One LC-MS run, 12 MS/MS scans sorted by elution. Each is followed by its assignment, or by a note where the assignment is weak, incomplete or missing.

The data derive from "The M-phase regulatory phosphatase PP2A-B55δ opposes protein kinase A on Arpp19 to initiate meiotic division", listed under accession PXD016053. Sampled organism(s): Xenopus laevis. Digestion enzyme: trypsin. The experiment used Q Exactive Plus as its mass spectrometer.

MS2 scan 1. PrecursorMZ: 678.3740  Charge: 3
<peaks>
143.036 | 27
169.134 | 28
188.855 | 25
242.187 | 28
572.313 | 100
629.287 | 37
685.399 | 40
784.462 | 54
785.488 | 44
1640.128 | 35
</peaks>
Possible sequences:
  IKPSHSNSNSPVVLAQTPR selected as M+1 - 60%
Ion assignments:
  242.187 b2
  572.313 y5
  685.399 y6
  784.462 y7

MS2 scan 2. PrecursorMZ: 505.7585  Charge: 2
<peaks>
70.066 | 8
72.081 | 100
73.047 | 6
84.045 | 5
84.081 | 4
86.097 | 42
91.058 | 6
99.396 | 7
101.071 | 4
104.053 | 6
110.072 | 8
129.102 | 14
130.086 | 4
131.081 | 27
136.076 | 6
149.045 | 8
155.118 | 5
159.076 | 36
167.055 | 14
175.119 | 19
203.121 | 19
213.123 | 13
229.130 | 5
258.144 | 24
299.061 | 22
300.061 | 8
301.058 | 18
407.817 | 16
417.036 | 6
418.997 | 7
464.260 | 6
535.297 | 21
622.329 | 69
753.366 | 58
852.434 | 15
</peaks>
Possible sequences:
  SAVMSAAFAR - 99%
Ion assignments:
  72.081 immonium V
  104.053 immonium M
  131.081 a2
  159.076 b2
  175.119 y1
  229.130 y2-NH3
  258.144 b3
  464.260 y4
  535.297 y5
  622.329 y6
  753.366 y7
  852.434 y8

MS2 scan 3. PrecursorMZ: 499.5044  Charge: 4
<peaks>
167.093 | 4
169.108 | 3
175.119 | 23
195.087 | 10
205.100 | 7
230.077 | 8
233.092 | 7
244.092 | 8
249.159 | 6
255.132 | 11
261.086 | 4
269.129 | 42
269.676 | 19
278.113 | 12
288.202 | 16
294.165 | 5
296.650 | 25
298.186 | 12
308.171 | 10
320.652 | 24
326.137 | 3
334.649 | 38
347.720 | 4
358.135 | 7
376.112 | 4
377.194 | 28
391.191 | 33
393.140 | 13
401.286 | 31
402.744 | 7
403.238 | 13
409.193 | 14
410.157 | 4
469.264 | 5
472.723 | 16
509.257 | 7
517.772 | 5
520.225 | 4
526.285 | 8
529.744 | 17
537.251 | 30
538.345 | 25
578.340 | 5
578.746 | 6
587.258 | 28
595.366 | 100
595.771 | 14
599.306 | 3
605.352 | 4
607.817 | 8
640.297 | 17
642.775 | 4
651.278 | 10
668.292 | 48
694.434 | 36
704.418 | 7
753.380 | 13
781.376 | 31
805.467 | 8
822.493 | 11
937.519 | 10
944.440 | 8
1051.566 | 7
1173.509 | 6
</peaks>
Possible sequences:
  HRDQMIYNDQVGHLLR - 75%
Ion assignments:
  167.093 internal GH-CO
  175.119 y1
  195.087 internal GH
  205.100 b3++
  230.077 internal ND
  244.092 internal DQ
  269.129 b4++
  269.676 y4++
  278.113 internal YN
  288.202 y2
  294.165 b2
  298.186 y5++
  308.171 internal GHL
  326.137 b5-NH3++
  334.649 b5++
  347.720 y6++
  358.135 internal NDQ
  391.191 b6++
  393.140 internal YND
  401.286 y3
  403.238 y7-NH3++
  409.193 b3
  469.264 y8++
  472.723 b7++
  509.257 a4
  517.772 y9-NH3++
  520.225 b4-NH3
  526.285 y9++
  529.744 b8++
  537.251 b4
  538.345 y4
  578.340 y5-NH3
  578.746 b9-NH3++
  587.258 b9++
  595.366 y5
  599.306 y10-NH3++
  607.817 y10++
  640.297 a5
  642.775 b10-NH3++
  668.292 b5
  694.434 y6
  753.380 a6
  781.376 b6
  805.467 y7-NH3
  822.493 y7
  937.519 y8
  944.440 b7
  1051.566 y9
  1173.509 b9

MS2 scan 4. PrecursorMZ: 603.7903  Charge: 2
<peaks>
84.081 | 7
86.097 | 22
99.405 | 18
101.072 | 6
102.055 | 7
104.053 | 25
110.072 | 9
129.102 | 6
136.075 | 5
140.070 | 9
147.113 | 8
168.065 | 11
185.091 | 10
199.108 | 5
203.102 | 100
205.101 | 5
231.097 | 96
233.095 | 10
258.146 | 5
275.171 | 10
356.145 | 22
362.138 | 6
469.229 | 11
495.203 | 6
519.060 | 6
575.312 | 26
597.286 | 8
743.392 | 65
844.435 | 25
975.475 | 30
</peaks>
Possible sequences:
  TEMTPEELQK selected as M+1 - 99%
Ion assignments:
  84.081 immonium K-NH3
  86.097 immonium L/I
  101.072 immonium Q
  102.055 immonium E
  104.053 immonium M
  129.102 y1-H2O
  147.113 y1
  199.108 internal TP
  203.102 a2
  205.101 internal MT-CO
  231.097 b2
  233.095 internal MT
  258.146 y2-NH3
  275.171 y2
  356.145 internal PEE
  362.138 b3
  469.229 internal PEEL
  597.286 internal PEELQ
  743.392 y6
  844.435 y7
  975.475 y8

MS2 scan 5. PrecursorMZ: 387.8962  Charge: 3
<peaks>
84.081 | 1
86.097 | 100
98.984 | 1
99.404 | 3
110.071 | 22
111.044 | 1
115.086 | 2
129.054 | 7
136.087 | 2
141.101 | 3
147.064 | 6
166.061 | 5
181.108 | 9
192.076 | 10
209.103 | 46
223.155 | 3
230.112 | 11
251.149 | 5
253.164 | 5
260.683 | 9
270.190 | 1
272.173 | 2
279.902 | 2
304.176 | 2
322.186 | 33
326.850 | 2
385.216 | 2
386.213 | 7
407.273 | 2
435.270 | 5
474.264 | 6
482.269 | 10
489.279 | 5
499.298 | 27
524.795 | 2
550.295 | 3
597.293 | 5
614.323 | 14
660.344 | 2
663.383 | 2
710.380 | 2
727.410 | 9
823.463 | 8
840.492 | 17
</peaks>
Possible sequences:
  IAHLLDLRPN - 99%
Species: Xenopus laevis
Ion assignments:
  86.097 immonium L/I
  110.071 immonium H
  181.108 internal AH-CO
  209.103 internal AH
  223.155 internal HL-CO
  230.112 y2
  251.149 internal HL
  270.190 internal LR
  304.176 b3-H2O
  322.186 b3
  385.216 internal DLR
  386.213 y3
  407.273 a4
  435.270 b4
  482.269 y4-NH3
  489.279 y8++
  499.298 y4
  524.795 y9++
  597.293 y5-NH3
  614.323 y5
  663.383 b6
  710.380 y6-NH3
  727.410 y6
  823.463 y7-NH3
  840.492 y7

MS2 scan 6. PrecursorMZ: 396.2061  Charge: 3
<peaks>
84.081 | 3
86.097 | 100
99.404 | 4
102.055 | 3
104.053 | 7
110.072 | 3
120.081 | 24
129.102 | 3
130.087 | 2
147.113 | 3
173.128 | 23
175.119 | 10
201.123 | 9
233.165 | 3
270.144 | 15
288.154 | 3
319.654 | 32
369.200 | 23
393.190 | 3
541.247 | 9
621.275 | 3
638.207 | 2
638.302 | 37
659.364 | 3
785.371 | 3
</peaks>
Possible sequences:
  ISSLFPGDHGR selected as M+1 - 99%
Ion assignments:
  86.097 immonium L/I
  110.072 immonium H
  120.081 immonium F
  173.128 a2
  175.119 y1
  201.123 b2
  270.144 b3-H2O
  288.154 b3
  319.654 y6++
  369.200 y3
  393.190 y7++
  541.247 y5
  621.275 y6-NH3
  638.302 y6
  785.371 y7

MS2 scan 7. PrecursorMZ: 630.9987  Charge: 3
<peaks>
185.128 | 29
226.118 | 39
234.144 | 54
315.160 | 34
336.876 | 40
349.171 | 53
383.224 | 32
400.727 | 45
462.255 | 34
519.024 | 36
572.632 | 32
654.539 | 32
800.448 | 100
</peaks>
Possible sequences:
  LASGNPYTSVTPQIIN[Deamidated]SK - 90%
Ion assignments:
  185.128 b2
  226.118 internal PQ
  234.144 y2
  349.171 y3
  400.727 y7++
  462.255 y4
  800.448 y7

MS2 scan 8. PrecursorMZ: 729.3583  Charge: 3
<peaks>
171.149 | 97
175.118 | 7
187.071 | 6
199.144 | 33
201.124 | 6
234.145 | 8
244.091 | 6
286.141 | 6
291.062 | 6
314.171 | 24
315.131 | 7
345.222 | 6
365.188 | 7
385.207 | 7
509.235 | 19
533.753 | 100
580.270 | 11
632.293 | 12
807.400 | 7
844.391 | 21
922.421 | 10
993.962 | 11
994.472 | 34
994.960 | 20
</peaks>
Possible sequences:
  VVDALNEASNHLDNIAGSMSK selected as M+1 - 99%
Species: Xenopus laevis
Ion assignments:
  171.149 a2
  187.071 internal DA
  199.144 b2
  234.145 y2
  244.091 internal NE
  286.141 internal VDA
  314.171 b3
  315.131 internal NEA
  365.188 y3
  385.207 b4
  509.235 y5
  580.270 y6
  807.400 y8
  844.391 y16++
  922.421 y9
  993.962 y19++
  994.472 y19++ iso1

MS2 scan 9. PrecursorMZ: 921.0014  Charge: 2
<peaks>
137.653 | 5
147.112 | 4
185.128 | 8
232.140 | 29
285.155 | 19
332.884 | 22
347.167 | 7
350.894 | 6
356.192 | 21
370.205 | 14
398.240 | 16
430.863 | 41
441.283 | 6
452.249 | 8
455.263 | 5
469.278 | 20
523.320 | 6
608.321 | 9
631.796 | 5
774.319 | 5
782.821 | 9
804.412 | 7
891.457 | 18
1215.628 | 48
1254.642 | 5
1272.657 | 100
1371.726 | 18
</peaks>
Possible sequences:
  LAVNAVGPGGLSGSTLVDGR selected as M+1 - 90%
Species: Xenopus laevis
Ion assignments:
  185.128 b2
  232.140 y2
  285.155 internal AVN
  347.167 y3
  356.192 internal AVNA
  398.240 b4
  441.283 a5
  452.249 b5-NH3
  469.278 b5
  608.321 y13++
  804.412 y8
  891.457 y9
  1215.628 y13
  1254.642 y14-H2O
  1272.657 y14
  1371.726 y15

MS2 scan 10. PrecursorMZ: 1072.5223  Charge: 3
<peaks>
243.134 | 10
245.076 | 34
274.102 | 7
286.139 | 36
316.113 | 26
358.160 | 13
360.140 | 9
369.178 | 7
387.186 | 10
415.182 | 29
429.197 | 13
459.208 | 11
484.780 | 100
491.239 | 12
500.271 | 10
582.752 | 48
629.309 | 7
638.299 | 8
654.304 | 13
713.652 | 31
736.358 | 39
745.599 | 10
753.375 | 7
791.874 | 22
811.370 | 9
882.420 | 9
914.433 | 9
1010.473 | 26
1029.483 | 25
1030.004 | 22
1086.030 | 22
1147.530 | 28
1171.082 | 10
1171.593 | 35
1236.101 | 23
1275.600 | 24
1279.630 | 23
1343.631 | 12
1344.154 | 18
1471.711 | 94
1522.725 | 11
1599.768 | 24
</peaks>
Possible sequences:
  VADELESEGLITEEVQPVQHQEVYGMQR selected as M+2 - 99%
Ion assignments:
  243.134 internal EL
  245.076 internal DE
  274.102 internal SEG
  286.139 b3
  316.113 internal ADE
  358.160 internal DEL
  360.140 internal TEE
  387.186 a4
  415.182 b4
  429.197 internal ADEL
  459.208 internal ELES
  491.239 y4
  638.299 y10++
  654.304 y5
  736.358 y12++
  753.375 y6
  791.874 y13-NH3++
  882.420 y7
  914.433 y15++
  1010.473 y8
  1029.483 y17++
  1086.030 y18++
  1147.530 y9
  1171.082 y20++
  1171.593 y20++ iso1
  1275.600 y10
  1343.631 y23++
  1471.711 y12
  1599.768 y13

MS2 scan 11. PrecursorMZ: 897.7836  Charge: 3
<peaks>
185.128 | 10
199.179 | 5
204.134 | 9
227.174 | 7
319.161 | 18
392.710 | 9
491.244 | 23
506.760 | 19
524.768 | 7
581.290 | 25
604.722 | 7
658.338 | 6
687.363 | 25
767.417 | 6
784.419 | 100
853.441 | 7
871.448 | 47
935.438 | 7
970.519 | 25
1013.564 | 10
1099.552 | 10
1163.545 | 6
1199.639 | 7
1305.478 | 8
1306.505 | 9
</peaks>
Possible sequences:
  LAASSEVTSLDSFGNLEVSPPVTAN[Deamidated]GK - 90%
Ion assignments:
  185.128 b2
  204.134 y2
  319.161 y3
  392.710 y8++
  491.244 y5
  581.290 internal PPVTAN[Deamidated]
  658.338 b7
  687.363 y7
  784.419 y8
  853.441 y9-H2O
  871.448 y9
  970.519 y10
  1099.552 y11

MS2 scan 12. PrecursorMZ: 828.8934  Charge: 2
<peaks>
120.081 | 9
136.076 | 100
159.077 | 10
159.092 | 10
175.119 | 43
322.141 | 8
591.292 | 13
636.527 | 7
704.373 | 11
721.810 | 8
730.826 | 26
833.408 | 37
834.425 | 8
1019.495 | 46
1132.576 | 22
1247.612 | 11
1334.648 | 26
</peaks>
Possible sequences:
  TGYSDLWEITWER selected as M+1 - 99%
Ion assignments:
  136.076 immonium Y
  159.077 b2
  159.092 immonium W
  175.119 y1
  322.141 b3
  591.292 y4
  704.373 y5
  833.408 y6
  1019.495 y7
  1132.576 y8
  1247.612 y9
  1334.648 y10